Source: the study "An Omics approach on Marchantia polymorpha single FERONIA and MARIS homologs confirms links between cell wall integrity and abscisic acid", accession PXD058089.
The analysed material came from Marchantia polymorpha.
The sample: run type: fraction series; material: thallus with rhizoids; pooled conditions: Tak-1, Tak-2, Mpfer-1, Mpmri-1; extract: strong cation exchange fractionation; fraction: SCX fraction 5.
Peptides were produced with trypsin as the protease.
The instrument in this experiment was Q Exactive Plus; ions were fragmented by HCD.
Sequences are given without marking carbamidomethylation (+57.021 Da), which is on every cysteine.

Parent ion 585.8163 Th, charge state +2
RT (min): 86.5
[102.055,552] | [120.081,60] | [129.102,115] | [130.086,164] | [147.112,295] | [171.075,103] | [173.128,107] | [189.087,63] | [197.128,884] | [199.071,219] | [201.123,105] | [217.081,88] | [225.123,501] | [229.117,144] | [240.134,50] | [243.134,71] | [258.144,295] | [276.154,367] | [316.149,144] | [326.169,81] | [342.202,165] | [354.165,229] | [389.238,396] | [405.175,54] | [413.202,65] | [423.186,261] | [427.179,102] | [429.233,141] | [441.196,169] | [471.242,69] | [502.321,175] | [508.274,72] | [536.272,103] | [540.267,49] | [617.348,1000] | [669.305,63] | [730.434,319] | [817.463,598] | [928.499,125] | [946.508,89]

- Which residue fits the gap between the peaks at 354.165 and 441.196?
  Gap 87.031: serine (S), residue mass 87.032.

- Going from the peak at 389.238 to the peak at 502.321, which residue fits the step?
  With a residue mass of 113.084, leucine or isoleucine (L/I) matches the gap of 113.083.

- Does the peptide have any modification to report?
  Yes, the peptide has cyclisation to pyroglutamate on the N-terminus.

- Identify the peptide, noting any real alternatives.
  * (pyro)-QLESIDIIEK, 0.99

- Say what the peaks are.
  imm E 102.055
y1-H2O 129.102
y1-NH3 130.086
y1 147.112
internal SI-CO 173.128
internal ES-CO 189.087
a2 197.128
internal ES-H2O 199.071
internal SI 201.123
internal ES 217.081
b2 225.123
internal ID 229.117
internal LE 243.134
y2-H2O 258.144
y2 276.154
internal SID 316.149
a3 326.169
internal IDI 342.202
b3 354.165
y3 389.238
a4 413.202
b4-H2O 423.186
internal SIDI 429.233
b4 441.196
internal DIIE 471.242
y4 502.321
b5-H2O 536.272
y5 617.348
b6 669.305
y6 730.434
y7 817.463
y8-H2O 928.499
y8 946.508

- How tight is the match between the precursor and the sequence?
  The calculated m/z is 585.8163, so the error is +0.1 ppm.

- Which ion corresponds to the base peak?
  The peak at m/z 617.348 is assigned to y5, which represents the last 5 residues (DIIEK), charge 1+.

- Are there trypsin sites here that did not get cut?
  No missed cleavages.

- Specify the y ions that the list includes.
  y1, y2, y3, y4, y5, y6, y7 and y8.